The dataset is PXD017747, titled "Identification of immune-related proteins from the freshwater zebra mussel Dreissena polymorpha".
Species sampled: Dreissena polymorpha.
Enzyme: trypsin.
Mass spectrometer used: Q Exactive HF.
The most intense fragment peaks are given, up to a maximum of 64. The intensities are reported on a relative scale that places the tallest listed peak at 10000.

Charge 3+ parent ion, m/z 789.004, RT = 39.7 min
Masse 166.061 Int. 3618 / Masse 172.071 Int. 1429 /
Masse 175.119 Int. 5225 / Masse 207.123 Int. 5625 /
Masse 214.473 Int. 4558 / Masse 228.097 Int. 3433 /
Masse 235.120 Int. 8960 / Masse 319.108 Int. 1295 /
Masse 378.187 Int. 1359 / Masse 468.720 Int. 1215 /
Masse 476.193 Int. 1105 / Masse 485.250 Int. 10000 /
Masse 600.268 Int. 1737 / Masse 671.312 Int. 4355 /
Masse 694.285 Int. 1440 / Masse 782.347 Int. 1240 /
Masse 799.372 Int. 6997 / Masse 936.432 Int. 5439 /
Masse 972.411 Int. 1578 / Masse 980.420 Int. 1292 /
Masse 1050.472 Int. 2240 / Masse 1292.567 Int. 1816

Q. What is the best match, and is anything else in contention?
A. GNPHSC[Carbamidomethyl]AWYNQNHQADFYR, probability 99%

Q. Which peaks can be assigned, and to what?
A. {"b2": 172.071, "y1": 175.119, "internal-PH-CO": 207.123, "internal-PH": 235.120, "internal-SC[Carbamidomethyl]A": 319.108, "y7²⁺": 468.720, "b5-NH3": 476.193, "y3": 485.250, "y4": 600.268, "y5": 671.312, "y6-NH3": 782.347, "y6": 799.372, "y7": 936.432, "y15²⁺": 980.420, "y8": 1050.472, "y10": 1292.567}

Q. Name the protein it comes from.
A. Uncharacterized protein (DPMN_145280, A0A9D4F8B1), residues 87 to 105.

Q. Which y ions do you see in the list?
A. y1, y3, y4, y5, y6, y7, y8, y10 and y15.